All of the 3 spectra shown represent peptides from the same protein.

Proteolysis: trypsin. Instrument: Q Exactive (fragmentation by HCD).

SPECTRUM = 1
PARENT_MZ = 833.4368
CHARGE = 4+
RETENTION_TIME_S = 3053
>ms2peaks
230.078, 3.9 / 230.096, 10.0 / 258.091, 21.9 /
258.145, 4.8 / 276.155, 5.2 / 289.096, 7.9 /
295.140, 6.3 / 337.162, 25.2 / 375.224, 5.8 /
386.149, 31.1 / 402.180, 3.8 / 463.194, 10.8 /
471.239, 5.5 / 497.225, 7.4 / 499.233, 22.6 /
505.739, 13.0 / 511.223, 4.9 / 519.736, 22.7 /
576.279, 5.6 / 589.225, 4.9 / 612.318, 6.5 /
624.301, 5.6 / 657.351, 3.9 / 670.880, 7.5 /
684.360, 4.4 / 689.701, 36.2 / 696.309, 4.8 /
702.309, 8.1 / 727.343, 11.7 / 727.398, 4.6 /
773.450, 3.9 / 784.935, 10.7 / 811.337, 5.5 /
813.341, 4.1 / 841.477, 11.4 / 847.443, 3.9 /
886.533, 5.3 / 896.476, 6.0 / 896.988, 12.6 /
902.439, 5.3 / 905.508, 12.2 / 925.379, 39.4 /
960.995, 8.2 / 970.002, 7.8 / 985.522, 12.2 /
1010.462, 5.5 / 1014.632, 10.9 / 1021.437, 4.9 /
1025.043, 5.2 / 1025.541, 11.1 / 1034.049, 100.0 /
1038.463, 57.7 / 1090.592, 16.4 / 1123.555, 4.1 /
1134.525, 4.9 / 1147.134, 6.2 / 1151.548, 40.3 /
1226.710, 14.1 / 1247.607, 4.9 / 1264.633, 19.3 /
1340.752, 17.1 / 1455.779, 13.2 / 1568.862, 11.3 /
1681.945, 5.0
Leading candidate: AHQPFDDNLLLPC(+57.02)QIIDNPDKLREIVEK (99%)
Fragment annotation: 276.16 [y2] | 375.22 [y3] | 773.45 [y6] | 886.53 [y7] | 1014.63 [y8] | 1226.71 [y10] | 1340.75 [y11] | 670.88 [y11(2+)] | 1455.78 [y12] | 1568.86 [y13] | 784.94 [y13(2+)] | 1681.95 [y14] | 841.48 [y14(2+)] | 905.51 [y15(2+)] | 985.52 [y16(2+)] | 657.35 [y16(3+)] | 1034.05 [y17(2+)] | 689.70 [y17(3+)] | 1090.59 [y18(2+)] | 727.40 [y18(3+)] | 1147.13 [y19(2+)] | 337.16 [b3] | 696.31 [b6] | 811.34 [b7] | 925.38 [b8] | 463.19 [b8(2+)] | 1038.46 [b9] | 519.74 [b9(2+)] | 1151.55 [b10] | 576.28 [b10(2+)] | 1264.63 [b11] | 258.15 [y2-H2O] | 896.99 [y15-NH3(2+)] | 1025.04 [y17-H2O(2+)] | 1025.54 [y17-NH3(2+)] | 1021.44 [b9-NH3] | 511.22 [b9-NH3(2+)] | 1134.53 [b10-NH3] | 1247.61 [b11-NH3] | 624.30 [b11-NH3(2+)] | 1010.46 [a9] | 1123.56 [a10] | 230.08 [internal DN] | 230.10 [internal PC(+57.02)-CO] | 258.09 [internal PC(+57.02)] | 289.10 [internal C(+57.02)Q] | 386.15 [internal PC(+57.02)Q] | 402.18 [internal C(+57.02)QI] | 499.23 [internal LPC(+57.02)Q] | 589.23 [internal PFDDN] | 612.32 [internal PC(+57.02)QII] | 702.31 [internal PFDDNL] | 727.34 [internal PC(+57.02)QIID]

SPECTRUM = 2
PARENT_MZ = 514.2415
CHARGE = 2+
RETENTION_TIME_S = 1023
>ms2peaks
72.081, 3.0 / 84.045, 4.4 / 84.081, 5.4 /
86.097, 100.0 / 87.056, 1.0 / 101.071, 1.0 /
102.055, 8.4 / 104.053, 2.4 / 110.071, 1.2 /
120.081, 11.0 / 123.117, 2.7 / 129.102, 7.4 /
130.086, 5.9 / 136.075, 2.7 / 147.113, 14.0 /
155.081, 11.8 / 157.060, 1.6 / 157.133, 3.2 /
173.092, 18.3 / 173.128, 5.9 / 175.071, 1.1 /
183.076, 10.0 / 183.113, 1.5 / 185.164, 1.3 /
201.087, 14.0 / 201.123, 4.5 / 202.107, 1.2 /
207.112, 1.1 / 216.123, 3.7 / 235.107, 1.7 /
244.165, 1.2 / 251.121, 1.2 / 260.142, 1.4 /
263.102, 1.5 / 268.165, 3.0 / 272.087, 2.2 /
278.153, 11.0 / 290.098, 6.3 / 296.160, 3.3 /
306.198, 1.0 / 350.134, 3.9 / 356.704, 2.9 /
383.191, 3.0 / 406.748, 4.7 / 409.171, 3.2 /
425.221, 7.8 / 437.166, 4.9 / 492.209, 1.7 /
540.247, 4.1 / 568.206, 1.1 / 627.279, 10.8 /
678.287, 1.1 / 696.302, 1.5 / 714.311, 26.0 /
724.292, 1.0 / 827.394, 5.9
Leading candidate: EALSSDFMK (99%)
Fragment annotation: 147.11 [y1] | 278.15 [y2] | 425.22 [y3] | 540.25 [y4] | 627.28 [y5] | 714.31 [y6] | 827.39 [y7] | 201.09 [b2] | 129.10 [y1-H2O] | 130.09 [y1-NH3] | 260.14 [y2-H2O] | 696.30 [y6-H2O] | 183.08 [b2-H2O] | 296.16 [b3-H2O] | 383.19 [b4-H2O] | 102.06 [a1] | 173.09 [a2] | 157.06 [internal SS-H2O] | 173.13 [internal LS-CO] | 175.07 [internal SS] | 183.11 [internal LS-H2O] | 201.12 [internal LS] | 235.11 [internal DF-CO] | 263.10 [internal DF] | 272.09 [internal SSD-H2O] | 290.10 [internal SSD] | 350.13 [internal SDF] | 437.17 [internal SSDF] | 84.05 [imm E-H2O] | 84.08 [imm K-NH3] | 86.10 [imm L/I] | 104.05 [imm M] | 120.08 [imm F]

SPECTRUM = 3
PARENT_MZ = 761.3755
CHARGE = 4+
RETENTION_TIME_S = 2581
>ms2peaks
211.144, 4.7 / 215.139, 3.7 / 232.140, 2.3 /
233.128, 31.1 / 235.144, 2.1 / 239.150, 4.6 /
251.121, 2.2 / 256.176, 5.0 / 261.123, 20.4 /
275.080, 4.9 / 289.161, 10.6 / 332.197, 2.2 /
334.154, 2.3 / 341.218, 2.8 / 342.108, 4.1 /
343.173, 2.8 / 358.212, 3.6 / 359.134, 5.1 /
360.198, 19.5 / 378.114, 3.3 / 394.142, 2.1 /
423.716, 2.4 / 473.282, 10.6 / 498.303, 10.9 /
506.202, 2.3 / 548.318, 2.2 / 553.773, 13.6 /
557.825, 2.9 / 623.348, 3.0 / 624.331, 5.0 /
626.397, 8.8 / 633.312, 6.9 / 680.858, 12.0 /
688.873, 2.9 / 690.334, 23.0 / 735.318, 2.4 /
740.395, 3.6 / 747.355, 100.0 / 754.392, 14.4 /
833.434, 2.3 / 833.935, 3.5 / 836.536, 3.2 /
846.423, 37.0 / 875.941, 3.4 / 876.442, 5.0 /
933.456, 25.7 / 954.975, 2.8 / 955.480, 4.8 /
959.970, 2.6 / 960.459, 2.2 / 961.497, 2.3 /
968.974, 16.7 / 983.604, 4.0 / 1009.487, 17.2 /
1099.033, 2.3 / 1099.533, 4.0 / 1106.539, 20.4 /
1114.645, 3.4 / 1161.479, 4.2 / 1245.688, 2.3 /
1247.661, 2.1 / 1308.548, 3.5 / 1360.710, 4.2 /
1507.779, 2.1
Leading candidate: VRLEKPLFMMDFWGDAPYVGGC(+57.02)IAGGR (99%)
Fragment annotation: 232.14 [y2] | 289.16 [y3] | 360.20 [y4] | 473.28 [y5] | 633.31 [y6] | 690.33 [y7] | 747.36 [y8] | 846.42 [y9] | 423.72 [y9(2+)] | 1009.49 [y10] | 1106.54 [y11] | 553.77 [y11(2+)] | 256.18 [b2] | 498.30 [b4] | 626.40 [b5] | 836.54 [b7] | 983.60 [b8] | 1114.65 [b9] | 557.83 [b9(2+)] | 1245.69 [b10] | 623.35 [b10(2+)] | 1360.71 [b11] | 680.86 [b11(2+)] | 1507.78 [b12] | 754.39 [b12(2+)] | 875.94 [b14(2+)] | 933.46 [b15(2+)] | 968.97 [b16(2+)] | 1099.03 [b18(2+)] | 343.17 [y4-NH3] | 239.15 [b2-NH3] | 959.97 [b16-H2O(2+)] | 960.46 [b16-NH3(2+)] | 211.14 [internal PL] | 233.13 [internal PY-CO] | 261.12 [internal PY] | 275.08 [internal GGC(+57.02)] | 334.15 [internal FW] | 358.21 [internal PLF] | 359.13 [internal WGD] | 378.11 [internal MMD] | 394.14 [internal MDF] | 506.20 [internal DFWG] | 735.32 [internal PLFMMD] | 876.44 [b14(2+)+i] | 1099.53 [b18(2+)+i]

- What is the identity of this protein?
  Fe-S oxidoreductase (COPRO5265_1239, B5Y9U8, Coprothermobacter proteolyticus).

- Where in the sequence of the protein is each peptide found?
  VRLEKPLFMMDFWGDAPYVGGCIAGGR (307-333), EALSSDFMK (364-372), AHQPFDDNLLLPCQIIDNPDKLREIVEK (376-403).

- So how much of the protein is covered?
  Coverage 13% (64/477 residues).